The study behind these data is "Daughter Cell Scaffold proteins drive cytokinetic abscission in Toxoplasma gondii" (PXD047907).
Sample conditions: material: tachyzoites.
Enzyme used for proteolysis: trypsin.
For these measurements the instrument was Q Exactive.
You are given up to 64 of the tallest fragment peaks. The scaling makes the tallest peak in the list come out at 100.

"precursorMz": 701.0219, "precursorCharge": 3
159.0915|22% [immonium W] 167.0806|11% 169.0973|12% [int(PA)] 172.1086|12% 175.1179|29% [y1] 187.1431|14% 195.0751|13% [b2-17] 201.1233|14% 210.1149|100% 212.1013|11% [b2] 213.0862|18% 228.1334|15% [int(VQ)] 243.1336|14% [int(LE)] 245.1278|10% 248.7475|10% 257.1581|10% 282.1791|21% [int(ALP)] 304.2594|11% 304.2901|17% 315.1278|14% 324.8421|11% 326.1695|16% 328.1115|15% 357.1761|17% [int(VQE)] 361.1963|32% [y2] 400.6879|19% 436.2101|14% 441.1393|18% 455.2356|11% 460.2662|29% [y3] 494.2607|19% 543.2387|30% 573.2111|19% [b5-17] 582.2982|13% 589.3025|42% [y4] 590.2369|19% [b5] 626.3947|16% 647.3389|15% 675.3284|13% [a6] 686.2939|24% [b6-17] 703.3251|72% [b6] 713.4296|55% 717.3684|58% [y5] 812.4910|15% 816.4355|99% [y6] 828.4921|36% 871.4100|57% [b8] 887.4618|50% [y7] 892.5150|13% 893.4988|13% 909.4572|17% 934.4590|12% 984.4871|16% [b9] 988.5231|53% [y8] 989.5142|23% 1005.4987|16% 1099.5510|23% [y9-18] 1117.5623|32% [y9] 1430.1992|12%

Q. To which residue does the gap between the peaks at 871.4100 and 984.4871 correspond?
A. The gap is 113.0771, which matches leucine or isoleucine (L/I), residue mass 113.0841.

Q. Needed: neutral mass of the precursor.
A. Subtract 1.00728 from the m/z and multiply the result by 3: 2100.044 Da.

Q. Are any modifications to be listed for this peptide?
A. Yes. Modification(s): carbamidomethylation on C3.

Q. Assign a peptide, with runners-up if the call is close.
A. NPC[+57.0215]FALPALETAVQEVWR, probability 99%

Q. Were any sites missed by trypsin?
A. Missed sites: 0.

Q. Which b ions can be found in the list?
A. b2, b5, b6, b8 and b9.

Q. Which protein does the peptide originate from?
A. MCM2/3/5 family protein (TGGT1_216730, S7VUI4), residues 195 to 212.